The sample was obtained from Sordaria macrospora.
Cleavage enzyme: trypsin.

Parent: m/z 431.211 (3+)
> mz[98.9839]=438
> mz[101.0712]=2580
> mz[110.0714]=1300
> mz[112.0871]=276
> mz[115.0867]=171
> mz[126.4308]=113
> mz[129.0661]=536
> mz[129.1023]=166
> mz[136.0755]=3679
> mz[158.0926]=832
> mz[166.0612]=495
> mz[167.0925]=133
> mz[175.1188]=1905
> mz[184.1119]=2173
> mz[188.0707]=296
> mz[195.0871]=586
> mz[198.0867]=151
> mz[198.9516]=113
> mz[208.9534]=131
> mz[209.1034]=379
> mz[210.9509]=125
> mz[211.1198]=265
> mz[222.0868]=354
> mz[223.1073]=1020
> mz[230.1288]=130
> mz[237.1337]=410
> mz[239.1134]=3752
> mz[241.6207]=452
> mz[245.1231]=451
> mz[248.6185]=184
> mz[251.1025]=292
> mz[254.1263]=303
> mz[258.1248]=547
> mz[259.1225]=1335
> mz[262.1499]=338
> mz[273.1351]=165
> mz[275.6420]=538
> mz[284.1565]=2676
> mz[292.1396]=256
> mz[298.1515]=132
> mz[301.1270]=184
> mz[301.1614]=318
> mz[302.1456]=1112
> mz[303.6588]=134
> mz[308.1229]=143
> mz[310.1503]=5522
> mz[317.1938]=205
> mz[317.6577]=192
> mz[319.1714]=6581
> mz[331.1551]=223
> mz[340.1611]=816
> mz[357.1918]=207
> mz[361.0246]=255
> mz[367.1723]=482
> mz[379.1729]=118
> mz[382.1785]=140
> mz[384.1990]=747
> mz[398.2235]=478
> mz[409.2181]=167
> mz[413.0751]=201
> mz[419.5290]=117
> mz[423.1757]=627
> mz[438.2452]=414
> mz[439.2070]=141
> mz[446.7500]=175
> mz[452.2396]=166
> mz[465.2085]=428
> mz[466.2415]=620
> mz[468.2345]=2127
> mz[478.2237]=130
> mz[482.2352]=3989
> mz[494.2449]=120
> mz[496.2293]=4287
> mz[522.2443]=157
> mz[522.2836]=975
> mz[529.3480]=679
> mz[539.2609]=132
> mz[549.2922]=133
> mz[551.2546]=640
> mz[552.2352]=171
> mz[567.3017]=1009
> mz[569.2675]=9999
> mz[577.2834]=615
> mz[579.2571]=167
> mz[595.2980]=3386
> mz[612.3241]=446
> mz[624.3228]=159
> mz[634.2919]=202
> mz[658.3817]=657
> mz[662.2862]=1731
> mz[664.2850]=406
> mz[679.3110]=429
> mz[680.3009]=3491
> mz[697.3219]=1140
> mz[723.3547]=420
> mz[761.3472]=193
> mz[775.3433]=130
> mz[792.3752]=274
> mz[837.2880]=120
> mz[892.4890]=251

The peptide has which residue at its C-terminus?
Arginine, written R.

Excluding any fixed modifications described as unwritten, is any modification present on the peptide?
No modifications to list.

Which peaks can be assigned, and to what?
- 175.1188: y1
- 262.1499: y2
- 319.1714: y3
- 482.2352: y4
- 241.6207: y4^2+
- 569.2675: y5
- 697.3219: y6
- 239.1134: b2
- 310.1503: b3
- 496.2293: b4
- 248.6185: b4^2+
- 595.2980: b5
- 298.1515: b5^2+
- 723.3547: b6
- 158.0926: y1-17
- 245.1231: y2-17
- 301.1614: y3-18
- 302.1456: y3-17
- 465.2085: y4-17
- 551.2546: y5-18
- 552.2352: y5-17
- 679.3110: y6-18
- 680.3009: y6-17
- 340.1611: y6-18^2+
- 292.1396: b3-18
- 478.2237: b4-18
- 577.2834: b5-18
- 792.3752: b7-18
- 211.1198: a2
- 468.2345: a4
- 567.3017: a5
- 209.1034: internal-HA
- 223.1073: internal-SY-28
- 230.1288: internal-AW-28
- 251.1025: internal-SY
- 258.1248: internal-AW
- 308.1229: internal-SYG
- 357.1918: internal-AWV
- 101.0712: immonium Q
- 110.0714: immonium H
- 112.0871: immonium R-17
- 136.0755: immonium Y

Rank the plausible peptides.
THAWVQSYGSR
Conf.: confident, 99%

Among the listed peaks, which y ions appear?
y1, y2, y3, y4, y5 and y6.

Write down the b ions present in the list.
b2, b3, b4, b5 and b6.

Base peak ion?
The peak at m/z 569.2675 belongs to y5, i.e. the last 5 residues (SYGSR), charge 1+.

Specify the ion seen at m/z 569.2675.
Peak m/z 569.2675 -> y5: the last 5 residues (SYGSR), charge 1+.